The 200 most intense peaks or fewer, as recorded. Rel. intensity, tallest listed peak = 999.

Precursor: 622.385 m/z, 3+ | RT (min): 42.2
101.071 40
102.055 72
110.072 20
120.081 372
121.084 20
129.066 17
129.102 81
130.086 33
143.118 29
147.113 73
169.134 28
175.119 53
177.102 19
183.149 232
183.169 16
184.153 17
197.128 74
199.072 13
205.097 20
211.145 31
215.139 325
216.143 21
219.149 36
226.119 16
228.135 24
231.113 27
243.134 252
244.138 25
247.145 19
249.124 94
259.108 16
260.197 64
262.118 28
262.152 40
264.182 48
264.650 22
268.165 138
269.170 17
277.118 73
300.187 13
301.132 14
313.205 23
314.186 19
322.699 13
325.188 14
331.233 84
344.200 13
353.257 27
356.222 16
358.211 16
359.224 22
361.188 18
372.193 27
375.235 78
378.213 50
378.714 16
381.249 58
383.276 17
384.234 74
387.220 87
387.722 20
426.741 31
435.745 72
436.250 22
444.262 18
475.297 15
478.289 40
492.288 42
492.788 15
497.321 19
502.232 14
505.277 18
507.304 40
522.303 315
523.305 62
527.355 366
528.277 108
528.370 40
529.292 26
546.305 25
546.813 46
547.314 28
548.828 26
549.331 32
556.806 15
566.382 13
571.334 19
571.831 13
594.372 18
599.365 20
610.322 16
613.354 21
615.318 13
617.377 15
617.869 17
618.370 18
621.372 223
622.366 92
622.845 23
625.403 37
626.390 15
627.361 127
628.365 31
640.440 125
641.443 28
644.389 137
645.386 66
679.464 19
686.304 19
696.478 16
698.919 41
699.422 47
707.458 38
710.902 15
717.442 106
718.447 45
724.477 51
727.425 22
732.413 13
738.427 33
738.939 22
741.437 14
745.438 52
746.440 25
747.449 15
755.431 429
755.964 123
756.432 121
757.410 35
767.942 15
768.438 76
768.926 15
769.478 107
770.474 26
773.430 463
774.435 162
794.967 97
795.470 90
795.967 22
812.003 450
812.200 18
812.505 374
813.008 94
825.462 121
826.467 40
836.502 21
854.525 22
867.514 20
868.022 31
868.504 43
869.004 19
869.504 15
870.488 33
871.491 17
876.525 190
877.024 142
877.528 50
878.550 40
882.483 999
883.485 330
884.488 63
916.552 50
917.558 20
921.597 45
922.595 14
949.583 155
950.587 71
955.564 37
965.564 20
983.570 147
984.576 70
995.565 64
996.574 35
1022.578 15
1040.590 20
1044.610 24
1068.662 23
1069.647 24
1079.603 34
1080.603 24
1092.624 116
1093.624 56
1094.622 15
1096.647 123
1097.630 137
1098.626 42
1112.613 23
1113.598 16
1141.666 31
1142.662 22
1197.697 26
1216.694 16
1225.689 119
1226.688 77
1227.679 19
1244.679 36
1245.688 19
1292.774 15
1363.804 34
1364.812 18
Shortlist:
  LEIIRVPGAFEIPVAIK: 0.99
Chemical formula: C89H149N21O22
Matched intensity: 37%
Protein: 6,7-dimethyl-8-ribityllumazine synthase (ribH, B2UNE9)
Location: 50-66
Peak assignments: 147.11 y(1), 260.20 y(2), 331.23 y(3), 527.36 y(5), 264.18 y(5)++, 640.44 y(6), 769.48 y(7), 916.55 y(8), 1044.61 y(10), 1141.67 y(11), 571.33 y(11)++, 698.92 y(13)++, 812.00 y(15)++, 876.53 y(16)++, 243.13 b(2), 356.22 b(3), 625.40 b(5), 313.21 b(5)++, 724.48 b(6), 878.55 b(8), 949.58 b(9), 475.30 b(9)++, 1096.65 b(10), 548.83 b(10)++, 1225.69 b(11), 613.35 b(11)++, 129.10 y(1)-H2O, 130.09 y(1)-NH3, 867.51 y(16)-H2O++, 215.14 a(2), 696.48 a(6), 1068.66 a(10), 1197.70 a(11), 226.12 int(PGA), 268.17 int(PVA), 325.19 int(VPGA), 381.25 int(IPVA), 383.28 int(IIR), 502.23 int(PGAFE), 615.32 int(PGAFEI), 102.06 Imm-E, 120.08 Imm-F, 121.08 Imm-F M+1, 216.14 a(2) M+1, 244.14 b(2) M+1, 269.17 int(PVA) M+1, 549.33 b(10)++ M+1, 571.83 y(11)++ M+1, 641.44 y(6) M+1, 699.42 y(13)++ M+1, 812.51 y(15)++ M+1, 813.01 y(15)++ M+2, 868.02 y(16)-H2O++ M+1, 877.02 y(16)++ M+1, 877.53 y(16)++ M+2, 917.56 y(8) M+1, 950.59 b(9) M+1, 1142.66 y(11) M+1, 1226.69 b(11) M+1
Probable second peptide in the scan: EFIRVQPIGGFVFLSR/3 at m/z 622.36, with 175.12 y(1), 262.15 y(2), 277.12 b(2), 375.24 y(3), 522.30 y(4), 546.31 b(4), 621.37 y(5), 768.44 y(6), 773.43 b(6), 825.46 y(7), 870.49 b(7), 882.48 y(8), 983.57 b(8), 995.57 y(9), 1040.59 b(9), 1092.62 y(10), 1244.68 b(11)

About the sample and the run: Sample species: Akkermansia muciniphila ATCC BAA-835. The sample: strain: MucT (ATCC BAA-835); material: cells; medium: basal medium; treatment: vehicle control; time: 12 h. Protein digestion was performed with trypsin. Instrument used: Orbitrap Exploris 480. Fragmentation used: HCD.